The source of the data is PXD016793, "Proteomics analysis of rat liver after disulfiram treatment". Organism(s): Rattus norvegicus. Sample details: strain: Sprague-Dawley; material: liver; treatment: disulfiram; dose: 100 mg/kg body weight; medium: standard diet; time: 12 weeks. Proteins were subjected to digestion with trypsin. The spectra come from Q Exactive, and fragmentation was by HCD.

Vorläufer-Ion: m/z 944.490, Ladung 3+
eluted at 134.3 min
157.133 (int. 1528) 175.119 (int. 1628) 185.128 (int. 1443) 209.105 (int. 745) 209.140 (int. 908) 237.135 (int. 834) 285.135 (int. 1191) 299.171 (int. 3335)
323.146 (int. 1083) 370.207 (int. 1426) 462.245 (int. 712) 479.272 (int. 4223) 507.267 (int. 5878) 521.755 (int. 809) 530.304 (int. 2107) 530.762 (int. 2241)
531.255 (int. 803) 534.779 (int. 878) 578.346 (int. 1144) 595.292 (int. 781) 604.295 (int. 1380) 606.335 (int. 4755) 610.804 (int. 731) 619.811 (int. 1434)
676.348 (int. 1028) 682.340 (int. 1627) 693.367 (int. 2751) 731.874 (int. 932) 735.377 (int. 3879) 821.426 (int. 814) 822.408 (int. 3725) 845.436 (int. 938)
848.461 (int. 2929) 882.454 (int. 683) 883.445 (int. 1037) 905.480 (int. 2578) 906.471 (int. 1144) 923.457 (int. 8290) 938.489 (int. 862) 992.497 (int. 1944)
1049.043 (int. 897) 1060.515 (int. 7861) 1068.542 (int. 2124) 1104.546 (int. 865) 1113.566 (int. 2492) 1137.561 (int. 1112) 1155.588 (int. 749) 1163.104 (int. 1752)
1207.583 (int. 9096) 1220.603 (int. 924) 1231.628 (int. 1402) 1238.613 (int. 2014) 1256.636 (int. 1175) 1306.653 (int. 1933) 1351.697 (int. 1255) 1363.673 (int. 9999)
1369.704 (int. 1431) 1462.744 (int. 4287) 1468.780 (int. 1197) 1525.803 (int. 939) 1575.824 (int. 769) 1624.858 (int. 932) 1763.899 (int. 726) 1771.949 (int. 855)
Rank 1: AINAHVELGYSTLVGVFHTEYGALNR
Estimated probability: 99%
Close rivals: n/a
Modified residues: none; Elemental formula: C128H195N35O38; Monoisotopic mass: 2830.4402 Da; Matched intensity: 93%; Bonds covered: 21 of 25; Observed mass: 2830.448 Da
Peak identities: y1 at 175.12 | y5 at 530.30 | y6 at 693.37 | y7 at 822.41 | y8 at 923.46 | y9 at 1060.52 | y9++ at 530.76 | y10 at 1207.58 | y10++ at 604.30 | y11 at 1306.65 | y12 at 1363.67 | y12++ at 682.34 | y13 at 1462.74 | y13++ at 731.87 | y14 at 1575.82 | y16 at 1763.90 | y16++ at 882.45 | y18++ at 992.50 | y19++ at 1049.04 | y20++ at 1113.57 | y21++ at 1163.10 | y22++ at 1231.63 | b2 at 185.13 | b3 at 299.17 | b4 at 370.21 | b5 at 507.27 | b6 at 606.34 | b7 at 735.38 | b8 at 848.46 | b9 at 905.48 | b10 at 1068.54 | b10++ at 534.78 | b11 at 1155.59 | b12 at 1256.64 | b13 at 1369.70 | b14 at 1468.78 | b15 at 1525.80 | b16 at 1624.86 | b17 at 1771.95 | y9-H2O++ at 521.76 | y10-H2O++ at 595.29 | y20-H2O++ at 1104.55 | b11-H2O at 1137.56 | b12-H2O at 1238.61 | b12-H2O++ at 619.81 | b13-H2O at 1351.70 | a2 at 157.13 | a5 at 479.27 | precursor-H2O+++ at 938.49 | internal-AH at 209.11 | internal-HV-CO at 209.14 | internal-HV at 237.14 | internal-FH at 285.14 | internal-NAH at 323.15